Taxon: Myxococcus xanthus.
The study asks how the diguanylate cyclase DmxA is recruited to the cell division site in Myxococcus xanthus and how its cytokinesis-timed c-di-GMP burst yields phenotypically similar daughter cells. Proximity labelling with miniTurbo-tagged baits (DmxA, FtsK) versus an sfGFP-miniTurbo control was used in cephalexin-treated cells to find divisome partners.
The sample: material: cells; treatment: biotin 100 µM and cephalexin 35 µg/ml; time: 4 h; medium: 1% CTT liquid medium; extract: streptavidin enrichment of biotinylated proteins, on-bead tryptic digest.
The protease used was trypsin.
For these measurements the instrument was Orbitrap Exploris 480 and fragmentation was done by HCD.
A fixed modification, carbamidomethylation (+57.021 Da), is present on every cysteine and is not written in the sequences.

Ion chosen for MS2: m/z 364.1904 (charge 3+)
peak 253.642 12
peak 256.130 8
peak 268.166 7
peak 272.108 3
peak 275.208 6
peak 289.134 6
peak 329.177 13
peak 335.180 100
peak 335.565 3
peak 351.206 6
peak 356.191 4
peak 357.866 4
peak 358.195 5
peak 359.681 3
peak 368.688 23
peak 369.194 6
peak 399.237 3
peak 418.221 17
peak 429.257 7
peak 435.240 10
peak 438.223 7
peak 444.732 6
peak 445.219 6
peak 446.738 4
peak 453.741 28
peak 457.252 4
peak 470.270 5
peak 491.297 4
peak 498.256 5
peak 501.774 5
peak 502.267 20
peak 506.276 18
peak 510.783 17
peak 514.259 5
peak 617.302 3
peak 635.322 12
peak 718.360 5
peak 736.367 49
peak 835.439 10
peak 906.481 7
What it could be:
#1 SPAVTEACKK (0.99)
Formula: C45H79N13O16S
Calculated mass: 1089.5488 Da
Error: +0.5 ppm
Matched intensity: 76%
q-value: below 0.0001
Protein match: Fumarate hydratase class I (HNV28_20440, A0A7Y4MSN2)
Residues whose order the peaks leave open: none
What each peak is: 253.642: y4++, 256.130: b3, 268.166: PAV internal, 275.208: y2, 289.134: CK internal, 335.180: y9+++, 359.681: y6-H2O++, 368.688: y6++, 418.221: y7++, 435.240: y3, 444.732: y8-H2O++, 453.741: y8++, 498.256: PAVTE internal, 502.267: y9++, 506.276: y4, 635.322: y5, 718.360: y6-H2O, 736.367: y6, 835.439: y7, 906.481: y8